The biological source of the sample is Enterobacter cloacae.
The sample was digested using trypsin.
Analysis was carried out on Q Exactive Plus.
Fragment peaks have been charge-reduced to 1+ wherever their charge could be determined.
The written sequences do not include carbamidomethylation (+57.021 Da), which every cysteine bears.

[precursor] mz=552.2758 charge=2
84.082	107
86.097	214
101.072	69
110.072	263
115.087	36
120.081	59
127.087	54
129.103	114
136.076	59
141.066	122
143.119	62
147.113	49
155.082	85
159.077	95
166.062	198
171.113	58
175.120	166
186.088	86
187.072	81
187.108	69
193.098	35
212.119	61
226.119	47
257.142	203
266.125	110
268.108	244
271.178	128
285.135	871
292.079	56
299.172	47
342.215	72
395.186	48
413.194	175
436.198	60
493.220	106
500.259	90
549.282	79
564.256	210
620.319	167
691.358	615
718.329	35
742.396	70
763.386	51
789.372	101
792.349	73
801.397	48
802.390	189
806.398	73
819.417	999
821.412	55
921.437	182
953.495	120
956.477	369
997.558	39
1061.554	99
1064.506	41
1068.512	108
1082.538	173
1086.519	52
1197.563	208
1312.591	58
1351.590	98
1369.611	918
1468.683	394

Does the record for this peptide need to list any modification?
No modifications to list.

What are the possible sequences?
FHQAALTCR
Match confidence: 99%

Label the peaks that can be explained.
y1: 175.120
y3: 436.198
y4: 549.282
y5: 620.319
y6: 691.358
y7: 819.417
y8: 956.477
b2: 285.135
b3: 413.194
y7-NH3: 802.390
b3-H2O: 395.186
a2: 257.142
int HQ: 266.125
imm(L/I): 86.097
imm(Q): 101.072
imm(H): 110.072
imm(F): 120.081